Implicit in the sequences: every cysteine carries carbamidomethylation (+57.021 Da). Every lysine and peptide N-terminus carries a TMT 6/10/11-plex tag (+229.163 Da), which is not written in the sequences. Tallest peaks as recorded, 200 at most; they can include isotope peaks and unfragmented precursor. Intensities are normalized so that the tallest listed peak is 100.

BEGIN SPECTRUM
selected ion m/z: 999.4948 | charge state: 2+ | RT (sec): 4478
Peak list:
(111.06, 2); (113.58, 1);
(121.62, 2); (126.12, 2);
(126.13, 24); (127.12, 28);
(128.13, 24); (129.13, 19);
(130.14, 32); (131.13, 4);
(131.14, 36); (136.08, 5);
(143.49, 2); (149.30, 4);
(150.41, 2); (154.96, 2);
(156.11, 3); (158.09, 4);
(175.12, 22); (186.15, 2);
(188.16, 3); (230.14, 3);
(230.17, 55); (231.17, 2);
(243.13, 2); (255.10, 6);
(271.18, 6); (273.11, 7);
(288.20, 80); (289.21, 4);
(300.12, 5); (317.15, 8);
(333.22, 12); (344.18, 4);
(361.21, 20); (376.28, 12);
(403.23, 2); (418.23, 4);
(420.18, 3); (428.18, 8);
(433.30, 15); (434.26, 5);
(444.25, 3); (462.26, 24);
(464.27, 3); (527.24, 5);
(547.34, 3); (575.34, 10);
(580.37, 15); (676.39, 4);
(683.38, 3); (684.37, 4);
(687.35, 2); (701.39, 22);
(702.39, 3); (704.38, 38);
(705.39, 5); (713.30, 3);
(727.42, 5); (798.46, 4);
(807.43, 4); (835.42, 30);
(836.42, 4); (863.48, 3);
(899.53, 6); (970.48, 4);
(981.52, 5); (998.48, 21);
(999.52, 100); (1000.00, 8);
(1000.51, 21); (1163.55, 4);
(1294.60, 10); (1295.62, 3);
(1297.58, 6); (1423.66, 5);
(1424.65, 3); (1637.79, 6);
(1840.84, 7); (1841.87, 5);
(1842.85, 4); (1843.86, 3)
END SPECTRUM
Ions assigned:
175.12	y1
288.20	y2
403.23	y3
701.39	y6
1294.60	y11
1423.66	y12
1637.79	y14
361.21	b1
462.26	b2
575.34	b3
704.38	b4
835.42	b5
158.09	y1-17
271.18	y2-17
683.38	y6-18
684.37	y6-17
333.22	a1
434.26	a2
547.34	a3
676.39	a4
807.43	a5
243.13	internal IE
300.12	internal PSD
344.18	internal TIE
428.18	internal PSDQ
527.24	internal PSDQV
136.08	immonium Y
230.17	intact tag
126.12	reporter ion
126.13	reporter ion
127.12	reporter ion
128.13	reporter ion
129.13	reporter ion
130.14	reporter ion
131.14	reporter ion
231.17	intact tag iso1
289.21	y2 iso1
702.39	y6 iso1
705.39	b4 iso1
836.42	b5 iso1
Leading candidate: MTIEMYPSDQVADLR
Certainty: confident
Precursor mass error: -2.5 ppm
Explained intensity: 64%
Bonds covered: 9 of 14
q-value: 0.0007
Residues the ladder does not order: Y6-D9, Q10-A12

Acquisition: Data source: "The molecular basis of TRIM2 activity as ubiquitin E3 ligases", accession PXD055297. The study's record names Homo sapiens and Mus musculus. The sample: method: TMT isobaric labelling, high pH reversed-phase fractionation, nanoLC-MS/MS DDA; fraction: fraction 10. The digestion used trypsin. The experiment used HCD for fragmentation.